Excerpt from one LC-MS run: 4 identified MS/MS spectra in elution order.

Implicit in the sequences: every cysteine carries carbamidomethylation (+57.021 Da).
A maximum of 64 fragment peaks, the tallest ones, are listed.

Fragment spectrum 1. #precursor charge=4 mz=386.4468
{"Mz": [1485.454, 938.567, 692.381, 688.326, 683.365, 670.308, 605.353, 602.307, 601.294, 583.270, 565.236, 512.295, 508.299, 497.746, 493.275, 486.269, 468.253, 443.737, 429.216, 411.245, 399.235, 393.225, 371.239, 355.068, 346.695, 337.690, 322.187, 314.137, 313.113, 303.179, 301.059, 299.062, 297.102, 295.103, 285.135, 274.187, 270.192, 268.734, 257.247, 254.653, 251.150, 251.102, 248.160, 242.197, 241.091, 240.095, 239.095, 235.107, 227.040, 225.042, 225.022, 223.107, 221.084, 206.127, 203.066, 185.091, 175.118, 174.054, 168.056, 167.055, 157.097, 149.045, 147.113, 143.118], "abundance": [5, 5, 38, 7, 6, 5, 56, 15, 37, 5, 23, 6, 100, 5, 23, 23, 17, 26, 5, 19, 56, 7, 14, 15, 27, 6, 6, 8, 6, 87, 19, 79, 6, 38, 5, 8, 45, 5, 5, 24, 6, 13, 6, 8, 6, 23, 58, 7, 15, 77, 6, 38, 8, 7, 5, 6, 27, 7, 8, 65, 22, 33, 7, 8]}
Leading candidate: RLESDSYSPPHVR
Probability: 99%
Bond coverage: 11 of 12 | From protein: Ral GTPase-activating protein subunit beta (RALGAPB, Q86X10) | Organism: Homo sapiens | Precursor neutral mass: 1541.758 Da
Peak assignments: [(157.10, "internal-SP-CO"), (175.12, "y1"), (185.09, "internal-SP"), (203.07, "internal-SD"), (206.13, "y3++"), (223.11, "internal-SY-CO"), (242.20, "a2"), (251.10, "internal-SY"), (254.65, "y4++"), (270.19, "b2"), (274.19, "y2"), (303.18, "y5++"), (337.69, "y6-H2O++"), (346.70, "y6++"), (371.24, "a3"), (399.24, "b3"), (411.25, "y3"), (468.25, "b4-H2O"), (486.27, "b4"), (508.30, "y4"), (601.29, "b5"), (605.35, "y5"), (670.31, "b6-H2O"), (688.33, "b6"), (692.38, "y6")]

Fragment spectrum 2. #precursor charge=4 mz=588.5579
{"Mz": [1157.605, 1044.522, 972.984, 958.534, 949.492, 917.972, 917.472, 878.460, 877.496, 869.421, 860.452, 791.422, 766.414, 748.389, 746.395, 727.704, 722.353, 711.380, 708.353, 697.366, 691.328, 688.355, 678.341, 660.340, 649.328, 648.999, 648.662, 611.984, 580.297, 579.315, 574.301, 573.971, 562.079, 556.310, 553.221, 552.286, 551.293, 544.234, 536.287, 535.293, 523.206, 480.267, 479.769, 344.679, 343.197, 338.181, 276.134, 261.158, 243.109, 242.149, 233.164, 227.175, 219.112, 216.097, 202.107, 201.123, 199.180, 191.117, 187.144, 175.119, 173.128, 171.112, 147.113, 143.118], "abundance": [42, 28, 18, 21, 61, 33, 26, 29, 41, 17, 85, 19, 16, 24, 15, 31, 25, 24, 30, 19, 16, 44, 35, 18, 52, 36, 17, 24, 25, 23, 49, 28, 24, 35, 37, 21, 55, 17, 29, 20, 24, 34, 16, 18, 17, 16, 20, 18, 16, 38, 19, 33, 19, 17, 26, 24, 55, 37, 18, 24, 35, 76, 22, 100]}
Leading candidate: AVAFQNPQTHVIENLHAAAYR with an M+1 precursor
Probability: 90%
Bond coverage: 11 of 20 | From protein: Cytochrome b-c1 complex subunit 2, mitochondrial (UQCRC2, P22695) | Organism: Homo sapiens | Precursor neutral mass: 2350.202 Da (M+1 peak)
Peak assignments: [(143.12, "a2"), (171.11, "b2"), (175.12, "y1"), (242.15, "b3"), (338.18, "y2"), (344.68, "y6++"), (551.29, "y5"), (573.97, "y15+++"), (574.30, "y15+++ 13C"), (611.98, "y16+++"), (688.36, "y6"), (697.37, "y12++"), (860.45, "y15++"), (917.47, "y16++"), (917.97, "y16++ 13C"), (972.98, "y17-NH3++"), (1044.52, "y9"), (1157.61, "y10")]

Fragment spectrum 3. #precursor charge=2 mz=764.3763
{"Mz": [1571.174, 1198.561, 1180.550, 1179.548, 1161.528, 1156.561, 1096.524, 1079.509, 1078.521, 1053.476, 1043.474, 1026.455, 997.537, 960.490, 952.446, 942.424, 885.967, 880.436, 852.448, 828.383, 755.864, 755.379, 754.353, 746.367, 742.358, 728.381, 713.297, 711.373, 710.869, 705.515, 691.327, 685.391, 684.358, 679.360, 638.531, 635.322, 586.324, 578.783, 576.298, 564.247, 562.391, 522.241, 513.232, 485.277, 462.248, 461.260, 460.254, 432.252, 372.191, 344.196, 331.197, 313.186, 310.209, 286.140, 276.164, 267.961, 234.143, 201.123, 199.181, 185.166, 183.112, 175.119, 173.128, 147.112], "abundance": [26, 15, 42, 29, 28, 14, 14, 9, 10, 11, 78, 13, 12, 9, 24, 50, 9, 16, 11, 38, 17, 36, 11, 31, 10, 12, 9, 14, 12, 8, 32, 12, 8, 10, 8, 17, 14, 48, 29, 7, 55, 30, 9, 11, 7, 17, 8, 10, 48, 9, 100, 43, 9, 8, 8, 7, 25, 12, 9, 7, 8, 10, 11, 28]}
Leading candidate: [Gln->pyro-Glu]-QFILTNHDGSTPSK
Probability: 99%
Bond coverage: 11 of 13 | From protein: Nuclear receptor subfamily 2 group C member 1 (NR2C1, P13056) | Organism: Homo sapiens | Precursor neutral mass: 1526.738 Da
Peak assignments: [(147.11, "y1"), (234.14, "y2"), (286.14, "internal-STP"), (313.19, "y3-H2O"), (331.20, "y3"), (344.20, "a3"), (372.19, "b3"), (432.25, "y4"), (485.28, "b4"), (513.23, "y10-H2O++"), (522.24, "y10++"), (576.30, "y6"), (578.78, "y11++"), (586.32, "b5"), (635.32, "y12++"), (691.33, "y7"), (755.38, "prec-H2O++"), (755.86, "prec-NH3++"), (828.38, "y8"), (942.42, "y9"), (952.45, "b8"), (1026.46, "y10-NH3"), (1043.47, "y10"), (1156.56, "y11"), (1179.55, "b11-H2O"), (1180.55, "b11-H2O 13C")]

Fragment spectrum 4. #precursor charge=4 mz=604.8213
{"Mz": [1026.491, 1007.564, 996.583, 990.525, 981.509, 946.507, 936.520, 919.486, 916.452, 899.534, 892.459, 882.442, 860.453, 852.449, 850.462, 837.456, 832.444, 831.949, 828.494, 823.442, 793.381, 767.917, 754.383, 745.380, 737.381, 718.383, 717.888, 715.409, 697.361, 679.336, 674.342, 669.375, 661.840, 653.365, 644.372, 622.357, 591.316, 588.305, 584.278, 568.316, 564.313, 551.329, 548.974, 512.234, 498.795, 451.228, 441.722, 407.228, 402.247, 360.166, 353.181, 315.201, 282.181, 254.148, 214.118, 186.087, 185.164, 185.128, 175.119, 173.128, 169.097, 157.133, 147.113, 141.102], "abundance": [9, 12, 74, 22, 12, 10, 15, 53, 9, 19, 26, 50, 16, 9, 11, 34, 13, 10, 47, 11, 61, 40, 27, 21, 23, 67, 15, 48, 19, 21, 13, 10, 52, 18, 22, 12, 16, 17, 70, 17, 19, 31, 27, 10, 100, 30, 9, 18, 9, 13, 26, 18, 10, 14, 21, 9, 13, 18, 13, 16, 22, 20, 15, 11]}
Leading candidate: RPSENLGQVLFGERIEPSPYK
Probability: 99%
Bond coverage: 10 of 20 | From protein: Transmembrane 9 superfamily member 2 (TM9SF2, Q99805) | Organism: Homo sapiens | Precursor neutral mass: 2415.256 Da
Peak assignments: [(147.11, "y1"), (407.23, "y3"), (441.72, "b8++"), (584.28, "b5"), (588.31, "y10++"), (591.32, "y5"), (661.84, "y11++"), (697.36, "b6"), (718.38, "y12++"), (754.38, "b7"), (767.92, "y13++"), (831.95, "y14++"), (832.44, "y14++ 13C"), (860.45, "y15++"), (882.44, "b8"), (981.51, "b9")]

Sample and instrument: The sample derives from Homo sapiens. Sample details: strain: NB4; material: cells; medium: RPMI-1640; method: label-free nanoLC-MS/MS, Q Exactive, Top10 HCD. For digestion, trypsin was used. The data were collected using HCD fragmentation.